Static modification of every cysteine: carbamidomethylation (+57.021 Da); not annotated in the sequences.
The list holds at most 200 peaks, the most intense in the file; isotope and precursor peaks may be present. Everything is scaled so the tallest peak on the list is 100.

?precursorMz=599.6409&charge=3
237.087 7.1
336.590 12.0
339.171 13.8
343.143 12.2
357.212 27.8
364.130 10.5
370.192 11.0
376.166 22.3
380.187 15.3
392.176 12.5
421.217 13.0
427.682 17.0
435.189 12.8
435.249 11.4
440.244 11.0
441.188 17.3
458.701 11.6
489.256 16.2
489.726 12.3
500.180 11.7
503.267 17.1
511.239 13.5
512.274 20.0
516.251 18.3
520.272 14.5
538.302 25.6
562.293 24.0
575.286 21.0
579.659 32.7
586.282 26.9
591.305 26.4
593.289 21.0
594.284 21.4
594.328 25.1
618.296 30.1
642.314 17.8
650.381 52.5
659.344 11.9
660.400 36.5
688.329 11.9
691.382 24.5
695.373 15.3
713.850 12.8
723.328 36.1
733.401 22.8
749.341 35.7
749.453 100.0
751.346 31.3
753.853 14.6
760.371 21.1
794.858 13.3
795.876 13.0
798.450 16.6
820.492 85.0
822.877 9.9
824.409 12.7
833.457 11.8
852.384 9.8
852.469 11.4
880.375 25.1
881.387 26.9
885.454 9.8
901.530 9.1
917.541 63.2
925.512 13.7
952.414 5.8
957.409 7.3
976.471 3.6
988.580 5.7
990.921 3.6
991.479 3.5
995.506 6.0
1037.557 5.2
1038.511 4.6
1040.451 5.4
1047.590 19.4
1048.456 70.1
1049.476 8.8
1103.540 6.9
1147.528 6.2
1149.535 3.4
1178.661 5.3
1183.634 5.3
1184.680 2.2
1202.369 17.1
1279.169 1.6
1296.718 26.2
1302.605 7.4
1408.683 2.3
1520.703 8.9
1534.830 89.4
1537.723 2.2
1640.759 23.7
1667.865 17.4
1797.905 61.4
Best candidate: MMTHLHEPAVLYNLK
ID confidence: almost certain
Calculated mass: 1795.9113 Da
Matched intensity: 38%
Bond coverage: 11 of 14
Observed mass: 1795.901 Da
Cleavage: one end was not made by the enzyme
Residues whose order the peaks leave open: L11-N13, L14-K15
Fragment ions:
* 357.212 = y3-NH3+
* 364.130 = b3+
* 376.166 = b6++
* 489.256 = int THLH
* 520.272 = y4-NH3+
* 650.381 = y5+
* 749.453 = y6+
* 751.346 = b6+
* 760.371 = b13-H2O++
* 820.492 = y7+
* 833.457 = y14++
* 852.384 = a7+
* 880.375 = b7+
* 917.541 = y8+
* 1048.456 = b9+
* 1147.528 = b10+
* 1183.634 = y10+
* 1296.718 = y11+
* 1520.703 = b13-NH3+
* 1534.830 = y13+
* 1537.723 = b13+

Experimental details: The sample was obtained from Mus musculus. Sample conditions: material: sperm from caudal epididymis; time: 8 weeks old; multiplexed genotypes: Tmem232 knockout and wild type. Proteolysis was carried out with trypsin. Spectrometer: timsTOF Pro. Fragment peaks have been charge-reduced to 1+ wherever their charge could be determined.